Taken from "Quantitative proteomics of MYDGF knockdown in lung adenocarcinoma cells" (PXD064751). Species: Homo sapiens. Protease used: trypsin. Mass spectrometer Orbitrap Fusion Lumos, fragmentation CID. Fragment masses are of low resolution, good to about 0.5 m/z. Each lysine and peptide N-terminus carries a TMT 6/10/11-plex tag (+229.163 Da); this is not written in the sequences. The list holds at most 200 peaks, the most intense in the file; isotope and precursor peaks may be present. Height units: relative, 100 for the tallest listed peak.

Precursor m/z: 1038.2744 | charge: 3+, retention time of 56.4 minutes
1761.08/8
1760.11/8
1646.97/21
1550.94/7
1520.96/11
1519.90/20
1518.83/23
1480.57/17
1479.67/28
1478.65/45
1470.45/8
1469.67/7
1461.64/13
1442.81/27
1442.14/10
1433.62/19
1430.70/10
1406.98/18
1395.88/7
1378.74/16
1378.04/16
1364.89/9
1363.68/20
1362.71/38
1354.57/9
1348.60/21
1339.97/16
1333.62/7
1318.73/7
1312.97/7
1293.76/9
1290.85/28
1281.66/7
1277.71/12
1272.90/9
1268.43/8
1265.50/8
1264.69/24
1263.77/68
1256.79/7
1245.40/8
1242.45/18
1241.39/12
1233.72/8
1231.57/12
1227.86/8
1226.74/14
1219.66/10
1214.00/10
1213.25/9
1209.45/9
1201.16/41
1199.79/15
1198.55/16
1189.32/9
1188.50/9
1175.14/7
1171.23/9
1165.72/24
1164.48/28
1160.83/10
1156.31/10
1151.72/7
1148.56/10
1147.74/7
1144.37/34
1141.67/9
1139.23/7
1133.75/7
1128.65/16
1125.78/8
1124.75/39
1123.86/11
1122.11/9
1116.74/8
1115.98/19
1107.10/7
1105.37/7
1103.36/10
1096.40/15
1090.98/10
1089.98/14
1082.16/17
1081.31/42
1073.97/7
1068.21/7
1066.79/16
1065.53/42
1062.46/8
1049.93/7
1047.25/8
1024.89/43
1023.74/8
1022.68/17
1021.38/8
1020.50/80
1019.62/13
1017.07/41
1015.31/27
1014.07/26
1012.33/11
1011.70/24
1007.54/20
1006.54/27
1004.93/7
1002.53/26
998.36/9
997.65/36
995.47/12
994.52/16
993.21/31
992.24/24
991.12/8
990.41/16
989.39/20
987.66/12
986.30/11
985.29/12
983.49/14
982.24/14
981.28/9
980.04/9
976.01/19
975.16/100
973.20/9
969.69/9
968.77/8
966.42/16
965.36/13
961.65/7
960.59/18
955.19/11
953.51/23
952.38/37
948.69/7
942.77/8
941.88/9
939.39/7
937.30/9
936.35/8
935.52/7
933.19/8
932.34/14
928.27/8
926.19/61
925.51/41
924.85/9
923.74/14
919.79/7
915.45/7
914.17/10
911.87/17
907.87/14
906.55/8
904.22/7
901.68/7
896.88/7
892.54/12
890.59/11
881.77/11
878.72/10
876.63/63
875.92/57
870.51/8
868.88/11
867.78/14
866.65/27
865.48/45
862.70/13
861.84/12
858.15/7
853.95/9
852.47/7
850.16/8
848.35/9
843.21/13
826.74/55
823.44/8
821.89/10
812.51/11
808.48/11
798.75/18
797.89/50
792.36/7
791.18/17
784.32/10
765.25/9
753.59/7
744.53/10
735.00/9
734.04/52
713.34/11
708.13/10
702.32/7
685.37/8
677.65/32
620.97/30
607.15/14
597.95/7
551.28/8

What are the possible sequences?
AGPEELGKILQGVVVVLSGFQNPFR (confidence 0.99)

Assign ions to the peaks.
b9^2 677.65, b5 713.34, b10^2 734.04, b11^2 797.89, y6 or b6-H2O 808.48, b12^2 826.74, y7 865.48, y7+i 866.65, b13^2 875.92, b14^2 925.51, y8-NH3 935.52, y17^2 937.30, y8 952.38, y8+i 953.51, b15^2 975.16, b16^2 1024.89, y9 1065.53, b17^2 1081.31, y18^2 or b18-H2O^2 1115.98, b18^2 1124.75, y19^2 1144.37, y10 1164.48, y20^2 1201.16, b20^2 1226.74, y11 1263.77, y11+i 1264.69, b21^2 1290.85, y12 1362.71, y12+i 1363.68, y24^2 1406.98, y14 1518.83, y14+i 1519.90, y15 1646.97, y16 1760.11, y16+i 1761.08

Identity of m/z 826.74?
What appears at m/z 826.74 is b12^2, namely the first 12 residues (AGPEELGKILQG), charge 2+.

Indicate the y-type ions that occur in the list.
y7, y8, y9, y10, y11, y12, y14, y15, y16, y17, y19, y20 and y24.

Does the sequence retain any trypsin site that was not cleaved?
Missed after K8; count 1.

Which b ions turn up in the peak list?
b5, b9, b10, b11, b12, b13, b14, b15, b16, b17, b18, b20 and b21.